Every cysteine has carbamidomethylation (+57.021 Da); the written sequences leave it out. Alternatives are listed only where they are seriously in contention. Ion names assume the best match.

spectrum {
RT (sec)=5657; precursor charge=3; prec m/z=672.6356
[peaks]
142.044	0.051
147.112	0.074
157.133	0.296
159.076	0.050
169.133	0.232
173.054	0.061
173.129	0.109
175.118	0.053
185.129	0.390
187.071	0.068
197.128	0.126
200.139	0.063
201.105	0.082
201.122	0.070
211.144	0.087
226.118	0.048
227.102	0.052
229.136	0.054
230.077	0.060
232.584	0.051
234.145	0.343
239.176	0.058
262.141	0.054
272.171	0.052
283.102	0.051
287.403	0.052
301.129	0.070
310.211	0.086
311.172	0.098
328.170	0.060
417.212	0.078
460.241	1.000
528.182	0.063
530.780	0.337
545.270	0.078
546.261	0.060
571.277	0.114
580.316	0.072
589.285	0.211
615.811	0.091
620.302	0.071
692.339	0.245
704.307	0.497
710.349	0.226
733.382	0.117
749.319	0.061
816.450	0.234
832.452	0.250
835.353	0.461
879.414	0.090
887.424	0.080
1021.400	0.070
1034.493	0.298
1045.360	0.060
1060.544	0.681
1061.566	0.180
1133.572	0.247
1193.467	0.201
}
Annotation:
m/z 147.112: y1
m/z 159.076: int GE-CO
m/z 173.054: int GD
m/z 173.129: int TV-CO
m/z 187.071: int GE
m/z 201.122: int TV
m/z 227.102: int EP
m/z 230.077: int GDG
m/z 234.145: y2
m/z 311.172: b3-H2O
m/z 460.241: y4
m/z 545.270: b5-H2O
m/z 546.261: b5-NH3
m/z 571.277: y5-H2O
m/z 589.285: y5
m/z 692.339: b6-H2O
m/z 704.307: y6
m/z 710.349: b6
m/z 835.353: y7
m/z 1021.400: y9
m/z 1034.493: b10-H2O
m/z 1193.467: y11
Peptide call: QTVYAFLGDGEMDEPESK, 0.99
PTMs: none | Precursor error: +1.0 ppm | Cleavages seen: 9 of 17 | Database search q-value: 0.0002 | Organism: Escherichia coli | Stretches of unproven order: Q1-F6, G8-D9, G10-E11, P15-E16

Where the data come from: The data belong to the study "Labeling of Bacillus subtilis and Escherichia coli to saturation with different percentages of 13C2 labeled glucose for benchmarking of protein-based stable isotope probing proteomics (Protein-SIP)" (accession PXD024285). The study covers Escherichia coli and Bacillus subtilis subsp. subtilis 6051-HGW. The sample: strain: K12; material: cells; medium: M9 minimal medium with glucose; treatment: glucose-2-13C labeling; dose: 0% 13C2 glucose (natural abundance). Digestion protease: trypsin. Instrument and fragmentation method: Q Exactive Plus, HCD.